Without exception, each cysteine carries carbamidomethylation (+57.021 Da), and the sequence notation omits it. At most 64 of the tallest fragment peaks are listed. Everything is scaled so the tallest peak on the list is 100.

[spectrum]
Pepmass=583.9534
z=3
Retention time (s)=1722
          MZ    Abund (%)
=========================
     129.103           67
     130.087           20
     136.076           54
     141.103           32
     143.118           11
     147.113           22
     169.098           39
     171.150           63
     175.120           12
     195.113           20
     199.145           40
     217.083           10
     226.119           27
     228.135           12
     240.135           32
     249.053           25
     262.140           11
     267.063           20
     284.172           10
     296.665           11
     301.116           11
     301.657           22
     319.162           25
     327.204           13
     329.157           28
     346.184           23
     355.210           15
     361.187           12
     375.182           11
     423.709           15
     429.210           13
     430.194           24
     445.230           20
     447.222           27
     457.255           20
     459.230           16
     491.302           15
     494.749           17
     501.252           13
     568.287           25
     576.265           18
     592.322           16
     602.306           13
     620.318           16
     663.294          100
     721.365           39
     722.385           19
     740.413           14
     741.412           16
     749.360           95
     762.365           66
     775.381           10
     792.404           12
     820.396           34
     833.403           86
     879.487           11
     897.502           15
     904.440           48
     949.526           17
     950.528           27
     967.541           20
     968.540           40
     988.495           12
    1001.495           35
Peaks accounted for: {"147.113": "y1", "262.140": "y2", "319.162": "y3", "447.222": "y4", "576.265": "y5", "663.294": "y6", "762.365": "y7", "833.403": "y8", "904.440": "y9", "1001.495": "y10", "501.252": "y10++", "329.157": "b3", "457.255": "b4", "620.318": "b5", "749.360": "b6", "375.182": "b6++", "423.709": "b7++", "459.230": "b8++", "988.495": "b9", "494.749": "b9++", "129.103": "y1-H2O", "130.087": "y1-NH3", "429.210": "y4-H2O", "430.194": "y4-NH3", "602.306": "b5-H2O", "301.657": "b5-H2O++", "592.322": "a5", "721.365": "a6", "141.103": "int. PA-CO", "169.098": "int. PA", "217.083": "int. SE", "240.135": "int. PAA", "301.116": "int. QGD", "136.076": "immonium Y"}
Top hit: GRDKYEPAAVSEQGDK (prob. 99%)
Mods: none | Monoisotopic mass: 1748.8329 Da | Matched intensity: 64% | Bond coverage: 13 of 15 | Taxon: Homo sapiens | Residues the ladder does not order: G1-D3

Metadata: The sample comes from Homo sapiens. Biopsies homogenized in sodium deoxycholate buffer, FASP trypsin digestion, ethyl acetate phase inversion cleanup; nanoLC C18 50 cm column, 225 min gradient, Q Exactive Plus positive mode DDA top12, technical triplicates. The sample: material: colon mucosa biopsy (sigmoid); clinical group: healthy control; method: nanoLC C18, Q Exactive Plus, positive DDA, label-free. The method of fragmentation was HCD.